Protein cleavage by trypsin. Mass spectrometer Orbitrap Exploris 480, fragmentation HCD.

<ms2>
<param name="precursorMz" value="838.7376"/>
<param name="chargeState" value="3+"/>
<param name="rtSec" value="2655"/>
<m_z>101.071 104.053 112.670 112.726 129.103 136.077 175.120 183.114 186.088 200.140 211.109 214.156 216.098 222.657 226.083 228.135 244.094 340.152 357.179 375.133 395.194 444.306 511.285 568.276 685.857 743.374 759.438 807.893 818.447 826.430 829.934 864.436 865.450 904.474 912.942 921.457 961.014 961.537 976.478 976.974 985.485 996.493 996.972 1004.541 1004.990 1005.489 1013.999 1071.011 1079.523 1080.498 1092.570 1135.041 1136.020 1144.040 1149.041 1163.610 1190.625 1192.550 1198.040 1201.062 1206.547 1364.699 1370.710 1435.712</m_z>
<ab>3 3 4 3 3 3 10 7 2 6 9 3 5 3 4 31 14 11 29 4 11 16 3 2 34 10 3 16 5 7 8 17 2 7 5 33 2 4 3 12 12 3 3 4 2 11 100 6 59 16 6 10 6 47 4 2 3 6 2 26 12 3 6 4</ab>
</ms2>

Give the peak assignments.
mz,ion
101.071,immonium Q
104.053,immonium M
136.077,immonium Y
175.120,y1
186.088,internal GQ
200.140,a2
211.109,b2-NH3
216.098,internal NE-CO
222.657,y3++
226.083,internal NE-H2O
228.135,b2
244.094,internal NE
340.152,b3-NH3
357.179,b3
375.133,internal NEM
444.306,y3
511.285,y7++
685.857,y9++
743.374,y10++
807.893,y11++
864.436,y12++
912.942,y13-NH3++
921.457,y13++
976.478,y14-H2O++
976.974,y14-NH3++
985.485,y14++
1004.541,y7-NH3
1004.990,y15-H2O++
1005.489,y15-NH3++
1013.999,y15++
1071.011,y16-NH3++
1079.523,y16++
1135.041,y17-H2O++
1144.040,y17++
1190.625,y8-NH3
1192.550,y18-NH3++
1201.062,y18++
1370.710,y9

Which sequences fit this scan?
INEMGQNLEDYWWYLDLRR, 0.99

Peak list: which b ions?
b2 and b3.